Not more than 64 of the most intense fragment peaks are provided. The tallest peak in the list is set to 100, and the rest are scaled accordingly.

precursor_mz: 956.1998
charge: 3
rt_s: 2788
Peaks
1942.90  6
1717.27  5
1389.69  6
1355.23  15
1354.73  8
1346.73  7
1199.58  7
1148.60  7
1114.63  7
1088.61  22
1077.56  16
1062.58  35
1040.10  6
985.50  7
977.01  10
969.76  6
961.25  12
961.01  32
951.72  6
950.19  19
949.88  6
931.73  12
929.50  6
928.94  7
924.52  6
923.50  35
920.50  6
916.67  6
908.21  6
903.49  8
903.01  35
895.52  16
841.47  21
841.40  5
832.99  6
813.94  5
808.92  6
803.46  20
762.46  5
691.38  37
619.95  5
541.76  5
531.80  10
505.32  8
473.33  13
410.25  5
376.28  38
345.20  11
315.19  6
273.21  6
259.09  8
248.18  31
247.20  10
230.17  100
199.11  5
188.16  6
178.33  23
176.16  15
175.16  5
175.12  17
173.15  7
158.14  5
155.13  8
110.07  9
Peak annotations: cleaved tag at 230.17, b1 at 345.20, y1 at 376.28, y2 at 505.32, b6++ at 531.80, y4 at 691.38, b9++ at 803.46, y18+++ at 841.47, b11++ at 895.52, y13++ at 903.01, precursor-H2O+++ at 950.19, b6 at 1062.58, y8 at 1077.56, b15++ at 1088.61, y9 at 1148.60
Candidate: (+229.16)-DSSK(+229.16)ADGK(+229.16)ELAGTLDGEEK(+229.16) - good
Modified residues: a TMT 6/10/11-plex tag on the N-terminus, a TMT 6/10/11-plex tag on K4, a TMT 6/10/11-plex tag on K8 and a TMT 6/10/11-plex tag on K19; Theoretical neutral mass: 2865.5743 Da; Precursor error: +1.1 ppm; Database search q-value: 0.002; Protein match: Pre-B-cell leukemia transcription factor-interacting protein 1 (Pbxip1, Q3TVI8); Measured neutral mass: 2865.578 Da; Stretches of unproven order: S2-D6, G7-E9, G12-D15, G16-E17

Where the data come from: Sample: Mus musculus. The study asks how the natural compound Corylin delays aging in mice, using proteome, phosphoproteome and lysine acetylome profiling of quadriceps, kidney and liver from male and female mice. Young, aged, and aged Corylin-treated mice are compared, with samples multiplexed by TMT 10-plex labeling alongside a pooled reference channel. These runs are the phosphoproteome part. Sample details: strain: C57BL/6J; material: quadriceps muscle; extract: TiO2 phosphopeptide enrichment (acetyl-lysine flow-through); sex: male; mixed groups: young, aged, aged + Corylin, pooled reference. Proteins were proteolysed with trypsin. MS used: Orbitrap Fusion Lumos.